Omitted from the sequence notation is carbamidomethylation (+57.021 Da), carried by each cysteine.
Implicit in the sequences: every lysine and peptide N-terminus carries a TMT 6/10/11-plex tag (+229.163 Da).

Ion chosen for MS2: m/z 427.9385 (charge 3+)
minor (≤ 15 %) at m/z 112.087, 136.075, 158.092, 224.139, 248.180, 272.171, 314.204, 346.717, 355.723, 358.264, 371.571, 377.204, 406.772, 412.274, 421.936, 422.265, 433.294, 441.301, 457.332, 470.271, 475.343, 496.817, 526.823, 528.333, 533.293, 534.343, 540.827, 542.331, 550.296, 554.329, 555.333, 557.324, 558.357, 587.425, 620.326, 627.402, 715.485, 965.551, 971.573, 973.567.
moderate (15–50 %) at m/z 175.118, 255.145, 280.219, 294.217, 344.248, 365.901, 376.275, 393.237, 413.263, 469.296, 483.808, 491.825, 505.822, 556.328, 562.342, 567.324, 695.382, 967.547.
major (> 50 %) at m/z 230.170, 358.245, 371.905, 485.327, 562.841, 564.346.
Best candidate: KQPPTPR - 0.98
Modifications: only the fixed ones; Molecular formula: C52[13C]8H102N14[15N]2O14; Theoretical neutral mass: 1280.7971 Da; Error: -2.6 ppm; Matched intensity: 28%; Bonds covered: 5 of 6; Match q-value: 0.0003; Source protein: LIM-domain binding protein-domain-containing protein (CTHT_0004980, G0RY08); Residues the ladder does not order: P4-T5
Peak annotations: 112.087 R-NH3 immonium; 158.092 y1-NH3+; 175.118 y1+; 230.170 cleaved tag; 255.145 y2-NH3+; 272.171 y2+; 294.217 b1++; 358.245 b2++; 406.772 b3++; 421.936 precursor-H2O+++; 422.265 precursor-NH3+++; 470.271 y4+; 496.817 b5-H2O++; 505.822 b5++; 550.296 y5-NH3+; 567.324 y5+; 587.425 b1+; 695.382 y6+; 715.485 b2+

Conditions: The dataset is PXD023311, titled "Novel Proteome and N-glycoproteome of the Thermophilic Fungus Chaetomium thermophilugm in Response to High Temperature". Sampled organism(s): Thermochaetoides thermophila. Sample conditions: strain: CGMCC 3.17990; material: mycelium; medium: CCM medium; time: 3 days growth; temperature: 30, 50 and 55 °C mixed in one TMT set; fraction: 11. Proteins were digested with trypsin. The instrument in this experiment was Q Exactive Plus; ions were fragmented by HCD.